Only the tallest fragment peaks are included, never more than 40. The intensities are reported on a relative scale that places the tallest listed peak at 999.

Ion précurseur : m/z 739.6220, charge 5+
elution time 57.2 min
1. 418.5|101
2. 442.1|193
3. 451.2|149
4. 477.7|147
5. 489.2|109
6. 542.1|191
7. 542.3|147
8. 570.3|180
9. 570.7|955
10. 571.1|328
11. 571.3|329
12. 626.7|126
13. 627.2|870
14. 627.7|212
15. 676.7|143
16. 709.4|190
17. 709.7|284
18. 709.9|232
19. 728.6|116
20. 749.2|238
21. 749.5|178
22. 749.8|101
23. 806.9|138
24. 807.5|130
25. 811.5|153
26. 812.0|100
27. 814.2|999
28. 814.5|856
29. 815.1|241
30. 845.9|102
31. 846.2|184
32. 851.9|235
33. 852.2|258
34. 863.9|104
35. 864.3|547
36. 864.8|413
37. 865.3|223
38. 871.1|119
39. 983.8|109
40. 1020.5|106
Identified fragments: b10++ = 864.8; y5++ = 571.1; b8++ = 749.5; y1+ = 451.2; b9++ = 806.9; b13++ = 1020.5
Top candidate: (tmtpro)-N(deam)GFIQSLK(tmtpro)DDPSQSTNVLGEAK(tmtpro)K(tmtpro) (85%); or (tmtpro)-NGFIQ(deam)SLK(tmtpro)DDPSQSTNVLGEAK(tmtpro)K(tmtpro) (10%)
Localization is not certain.
PTMs: a TMTpro tag on the N-terminus, deamidation on N1, a TMTpro tag on K8, a TMTpro tag on K22 and a TMTpro tag on K23
Molecular formula: C138[13C]28H273N33[15N]8O51
Monoisotopic mass: 3693.0731 Da
Matched intensity: 12%
Bond coverage: 6 of 22
Species: Staphylococcus aureus
Order not fixed by the main ion series: N1-K8, P11-Q13, S14-L18, G19-K22

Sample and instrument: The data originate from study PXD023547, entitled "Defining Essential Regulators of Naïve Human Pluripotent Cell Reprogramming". Material from Homo sapiens was analysed. Protein digestion was performed with trypsin. MS/MS on Orbitrap Fusion Lumos, fragmentation by CID. Fragment m/z values are accurate only to about 0.5.